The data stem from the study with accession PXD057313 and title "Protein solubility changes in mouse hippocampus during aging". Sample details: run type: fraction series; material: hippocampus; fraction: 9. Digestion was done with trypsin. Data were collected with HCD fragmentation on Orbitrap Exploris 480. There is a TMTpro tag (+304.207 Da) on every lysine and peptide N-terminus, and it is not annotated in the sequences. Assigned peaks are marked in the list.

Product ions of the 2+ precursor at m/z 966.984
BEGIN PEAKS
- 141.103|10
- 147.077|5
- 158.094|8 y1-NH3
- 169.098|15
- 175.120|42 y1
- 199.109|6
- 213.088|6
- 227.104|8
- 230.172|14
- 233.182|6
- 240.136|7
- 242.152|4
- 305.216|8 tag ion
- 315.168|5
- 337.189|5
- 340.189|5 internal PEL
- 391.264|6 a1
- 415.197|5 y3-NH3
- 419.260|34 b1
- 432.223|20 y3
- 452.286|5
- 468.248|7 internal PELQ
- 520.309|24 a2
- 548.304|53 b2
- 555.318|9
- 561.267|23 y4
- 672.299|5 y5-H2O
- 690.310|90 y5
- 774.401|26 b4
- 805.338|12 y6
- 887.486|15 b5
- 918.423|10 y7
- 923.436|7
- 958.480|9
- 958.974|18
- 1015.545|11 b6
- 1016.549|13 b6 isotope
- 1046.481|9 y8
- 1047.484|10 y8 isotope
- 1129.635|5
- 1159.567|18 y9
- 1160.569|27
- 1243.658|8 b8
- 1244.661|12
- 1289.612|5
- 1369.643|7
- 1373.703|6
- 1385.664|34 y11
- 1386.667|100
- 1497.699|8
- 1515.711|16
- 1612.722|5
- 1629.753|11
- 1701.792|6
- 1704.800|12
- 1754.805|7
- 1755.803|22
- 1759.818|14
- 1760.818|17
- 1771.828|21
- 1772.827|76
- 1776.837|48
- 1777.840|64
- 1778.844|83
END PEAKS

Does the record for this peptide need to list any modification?
No, there is none to report.

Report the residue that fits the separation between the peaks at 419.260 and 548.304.
Peak-to-peak difference 129.044; matches glutamate (E), residue mass 129.043.

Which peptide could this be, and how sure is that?
NEPELQLDEEQER - 0.99

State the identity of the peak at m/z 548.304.
It is b2 at m/z 548.304: the first 2 residues (NE), charge 1+.

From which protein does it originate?
Calcium-dependent secretion activator 2 (Cadps2, Q8BYR5), residues 72 to 84.

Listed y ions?
y1, y3, y4, y5, y6, y7, y8, y9 and y11.